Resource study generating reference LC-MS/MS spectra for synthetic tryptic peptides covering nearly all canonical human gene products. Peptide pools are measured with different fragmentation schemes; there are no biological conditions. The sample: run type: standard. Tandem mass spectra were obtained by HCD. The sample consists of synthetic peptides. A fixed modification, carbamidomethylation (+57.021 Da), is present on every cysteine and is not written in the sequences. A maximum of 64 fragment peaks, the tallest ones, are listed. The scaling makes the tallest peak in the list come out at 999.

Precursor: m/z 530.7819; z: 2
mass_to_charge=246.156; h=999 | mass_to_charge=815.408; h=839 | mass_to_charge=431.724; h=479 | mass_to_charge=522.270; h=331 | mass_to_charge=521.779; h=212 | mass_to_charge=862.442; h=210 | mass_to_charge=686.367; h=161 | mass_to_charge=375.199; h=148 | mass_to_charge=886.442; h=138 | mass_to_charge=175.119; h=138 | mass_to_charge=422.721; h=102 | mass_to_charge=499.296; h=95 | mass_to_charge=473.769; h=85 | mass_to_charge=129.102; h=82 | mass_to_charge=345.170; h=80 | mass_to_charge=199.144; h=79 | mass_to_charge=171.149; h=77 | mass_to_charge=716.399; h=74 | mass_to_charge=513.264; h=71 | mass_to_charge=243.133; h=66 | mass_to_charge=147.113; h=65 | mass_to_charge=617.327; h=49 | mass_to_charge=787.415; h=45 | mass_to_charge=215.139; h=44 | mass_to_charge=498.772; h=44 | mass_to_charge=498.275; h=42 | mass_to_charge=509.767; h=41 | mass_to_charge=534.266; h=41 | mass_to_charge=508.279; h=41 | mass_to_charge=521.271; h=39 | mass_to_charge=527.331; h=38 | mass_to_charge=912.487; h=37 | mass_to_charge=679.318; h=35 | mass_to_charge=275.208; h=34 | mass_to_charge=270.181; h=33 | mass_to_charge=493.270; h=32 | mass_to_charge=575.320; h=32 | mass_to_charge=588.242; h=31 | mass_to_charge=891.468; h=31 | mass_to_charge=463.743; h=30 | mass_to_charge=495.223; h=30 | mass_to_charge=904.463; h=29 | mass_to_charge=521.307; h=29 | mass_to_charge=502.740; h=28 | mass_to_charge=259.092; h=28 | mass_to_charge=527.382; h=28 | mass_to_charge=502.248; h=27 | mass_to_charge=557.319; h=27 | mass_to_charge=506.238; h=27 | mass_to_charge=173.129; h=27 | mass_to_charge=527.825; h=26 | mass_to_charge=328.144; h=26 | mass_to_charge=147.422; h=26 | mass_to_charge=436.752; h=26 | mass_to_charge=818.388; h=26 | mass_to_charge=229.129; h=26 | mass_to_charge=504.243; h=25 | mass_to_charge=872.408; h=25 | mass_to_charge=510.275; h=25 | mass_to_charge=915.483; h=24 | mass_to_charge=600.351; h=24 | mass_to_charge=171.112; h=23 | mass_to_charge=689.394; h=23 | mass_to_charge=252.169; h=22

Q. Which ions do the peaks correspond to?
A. 246.156 y2 | 815.408 b7 | 522.270 precursor-NH3++ | 521.779 precursor-H2O++ | 686.367 b6 | 375.199 y3 | 886.442 b8 | 175.119 y1 | 345.170 b3 | 716.399 y6 | 243.133 int(LE) | 617.327 y5 | 787.415 a7 | 215.139 int(LE-CO) | 912.487 y8-NH3 | 259.092 int(EE) | 557.319 b5 | 328.144 b3-NH3 | 436.752 y7++ | 229.129 y2-NH3 | 504.243 y4

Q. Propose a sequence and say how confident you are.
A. {"MGRVLEEAR": "confident"}

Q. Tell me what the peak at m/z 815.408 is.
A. Peak at m/z 815.408, assigned b7: the first 7 residues (MGRVLEE), charge 1+.